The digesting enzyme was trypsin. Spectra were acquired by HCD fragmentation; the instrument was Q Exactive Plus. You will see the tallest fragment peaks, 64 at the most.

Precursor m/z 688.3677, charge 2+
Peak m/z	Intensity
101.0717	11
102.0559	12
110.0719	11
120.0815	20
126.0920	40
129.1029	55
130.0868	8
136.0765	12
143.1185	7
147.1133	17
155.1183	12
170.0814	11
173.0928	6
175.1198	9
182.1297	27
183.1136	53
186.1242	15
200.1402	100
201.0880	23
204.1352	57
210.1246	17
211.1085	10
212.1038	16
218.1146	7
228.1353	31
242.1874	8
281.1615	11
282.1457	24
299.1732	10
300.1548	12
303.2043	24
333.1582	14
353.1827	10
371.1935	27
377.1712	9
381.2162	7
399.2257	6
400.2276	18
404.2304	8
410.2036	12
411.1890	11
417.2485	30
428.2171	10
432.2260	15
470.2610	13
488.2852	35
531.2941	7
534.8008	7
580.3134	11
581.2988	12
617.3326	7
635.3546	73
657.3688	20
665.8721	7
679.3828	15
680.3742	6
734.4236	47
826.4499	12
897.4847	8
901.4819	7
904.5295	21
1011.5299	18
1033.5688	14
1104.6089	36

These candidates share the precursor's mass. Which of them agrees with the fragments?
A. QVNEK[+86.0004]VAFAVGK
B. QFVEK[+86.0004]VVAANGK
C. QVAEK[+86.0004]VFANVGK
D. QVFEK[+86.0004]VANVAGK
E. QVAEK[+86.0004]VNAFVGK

Answer: C

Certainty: firm, 99%
Fragment assignments:
a1 101.0717
immonium E 102.0559
immonium F 120.0815
y1-18 129.1029
y1-17 130.0868
y1 147.1133
internal-AE-28 173.0928
y2-18 186.1242
a2 200.1402
internal-AE 201.0880
y2 204.1352
b2-18 210.1246
b2-17 211.1085
b2 228.1353
b3-18 281.1615
b3-17 282.1457
b3 299.1732
internal-VAE 300.1548
y3 303.2043
internal-FAN 333.1582
b6^2 371.1935
a4 400.2276
b4-18 410.2036
b4-17 411.1890
y4 417.2485
b4 428.2171
internal-VFAN 432.2260
y5 488.2852
y6 635.3546
y7 734.4236